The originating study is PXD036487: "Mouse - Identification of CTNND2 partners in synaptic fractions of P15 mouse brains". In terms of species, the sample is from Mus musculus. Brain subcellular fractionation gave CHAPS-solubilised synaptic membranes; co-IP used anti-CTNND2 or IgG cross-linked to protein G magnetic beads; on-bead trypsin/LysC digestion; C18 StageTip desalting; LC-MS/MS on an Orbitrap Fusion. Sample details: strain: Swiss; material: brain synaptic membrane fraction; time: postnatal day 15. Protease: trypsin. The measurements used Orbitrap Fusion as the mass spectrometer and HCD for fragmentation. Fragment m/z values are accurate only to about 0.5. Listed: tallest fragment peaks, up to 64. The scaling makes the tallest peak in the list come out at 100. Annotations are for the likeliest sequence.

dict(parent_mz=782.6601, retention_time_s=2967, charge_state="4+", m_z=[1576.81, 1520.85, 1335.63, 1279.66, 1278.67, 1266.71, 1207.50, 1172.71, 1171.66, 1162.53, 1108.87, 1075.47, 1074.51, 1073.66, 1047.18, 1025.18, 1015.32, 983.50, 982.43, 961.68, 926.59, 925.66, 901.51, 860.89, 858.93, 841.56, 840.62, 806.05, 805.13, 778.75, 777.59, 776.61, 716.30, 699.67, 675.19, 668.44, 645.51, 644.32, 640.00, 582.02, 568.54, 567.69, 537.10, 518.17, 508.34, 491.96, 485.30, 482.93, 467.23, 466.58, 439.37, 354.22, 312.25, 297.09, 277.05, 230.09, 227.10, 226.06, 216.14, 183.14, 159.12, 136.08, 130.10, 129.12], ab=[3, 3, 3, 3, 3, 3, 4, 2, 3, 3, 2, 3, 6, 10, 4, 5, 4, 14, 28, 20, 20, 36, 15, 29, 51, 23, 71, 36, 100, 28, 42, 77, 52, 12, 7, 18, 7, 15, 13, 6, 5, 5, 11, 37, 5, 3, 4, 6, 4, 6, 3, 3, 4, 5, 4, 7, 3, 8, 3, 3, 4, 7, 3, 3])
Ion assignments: 136.08 imm Y | 230.09 b_2 | 491.96 b_9^2 | 518.17 y_16^3 | 537.10 y_17^3 | 640.00 b_12^2 | 668.44 b_13^2 | 699.67 y_14^2 | 716.30 y_23^3 | 776.61 y_16^2 | 805.13 y_17^2 | 840.62 y_18^2 | 925.66 y_20^2 | 982.43 b_9 | 983.50 b_9 iso1 | 1025.18 y_22^2 | 1073.66 y_23^2 | 1207.50 b_11 | 1278.67 b_12 | 1279.66 b_12 iso1 | 1335.63 b_13 | 1576.81 b_16
Peptide: DNIGRNQPSPQAGLAGPGPAGYGAARPTIPAR
How sure: 0.90
Chemical formula: C134H215N45O42 | Theoretical neutral mass: 3126.6071 Da | Cleavages seen: 10 of 31 | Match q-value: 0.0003 | Protein: Synaptojanin-1 (Synj1, Q8CHC4) | Measured neutral mass: 3126.611 Da | Order not fixed by the main ion series: D1-N2, I3-S9, P17-G18, P19-R32